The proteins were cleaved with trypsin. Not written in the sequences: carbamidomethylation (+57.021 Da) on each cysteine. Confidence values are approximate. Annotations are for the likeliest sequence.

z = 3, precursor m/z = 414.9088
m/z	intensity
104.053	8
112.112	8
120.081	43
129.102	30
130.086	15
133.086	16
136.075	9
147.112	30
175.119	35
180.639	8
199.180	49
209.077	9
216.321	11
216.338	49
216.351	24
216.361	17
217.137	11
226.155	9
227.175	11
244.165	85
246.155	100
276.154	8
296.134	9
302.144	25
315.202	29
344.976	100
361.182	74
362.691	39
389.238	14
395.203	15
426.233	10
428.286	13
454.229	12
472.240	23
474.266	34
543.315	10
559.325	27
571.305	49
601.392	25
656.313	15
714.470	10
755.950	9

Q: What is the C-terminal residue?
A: K (lysine).

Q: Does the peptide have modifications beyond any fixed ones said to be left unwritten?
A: Negative.

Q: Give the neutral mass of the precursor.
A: 1241.705 Da, from (m/z − 1.00728) × 3.

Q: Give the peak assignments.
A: 147.112: y1 +K; 244.165: y2 +P; 315.202: y3 +A; 428.286: y4 +I; 559.325: y5 +M; 472.240: b4; 571.305: b5 +V; 129.102: y1-H2O; 130.086: y1-NH3; 226.155: y2-H2O; 454.229: b4-H2O; 543.315: a5; 104.053: immonium M

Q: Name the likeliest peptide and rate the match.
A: KDLDVIMIAPK
Reliability: 99%

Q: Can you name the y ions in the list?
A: y1, y2, y3, y4 and y5.

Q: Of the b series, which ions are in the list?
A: b4 and b5.

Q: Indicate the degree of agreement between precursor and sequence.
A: The theoretical m/z is 414.9091, which gives an error of -0.6 ppm.